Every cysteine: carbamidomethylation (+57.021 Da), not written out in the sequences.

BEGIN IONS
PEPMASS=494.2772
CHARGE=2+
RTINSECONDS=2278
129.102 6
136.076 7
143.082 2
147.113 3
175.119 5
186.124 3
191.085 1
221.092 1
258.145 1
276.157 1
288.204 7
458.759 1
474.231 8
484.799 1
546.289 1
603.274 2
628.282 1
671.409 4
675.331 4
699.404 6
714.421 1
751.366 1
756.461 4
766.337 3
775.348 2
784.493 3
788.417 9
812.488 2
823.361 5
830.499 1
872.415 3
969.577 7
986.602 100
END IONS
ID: AKLEEEIR
Conf.: 90%
Other candidates: none in contention
Modifications: none | Monoisotopic mass: 986.5397 Da | Error: +0.2 ppm | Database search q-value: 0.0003 | Neutral mass: 986.540 Da | Order not fixed by the main ion series: none
Ion assignments: 175.12 y1, 288.20 y2, 458.76 y7++, 546.29 y4, 675.33 y5, 788.42 y6
Probably mixed in: YGYEPSDR, 2+, precursor 493.71. Ions: 221.09 b2, 474.23 y4, 603.27 y5, 766.34 y6, 823.36 y7

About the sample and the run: Experimental condition: organism: Cuerna striata; material: spermatostyles (pooled from several males); extract: SDS-PAGE gel slice, in-gel tryptic digest; fraction: gel slice 2. The digest was prepared with trypsin. Acquisition was done on Orbitrap Fusion Lumos.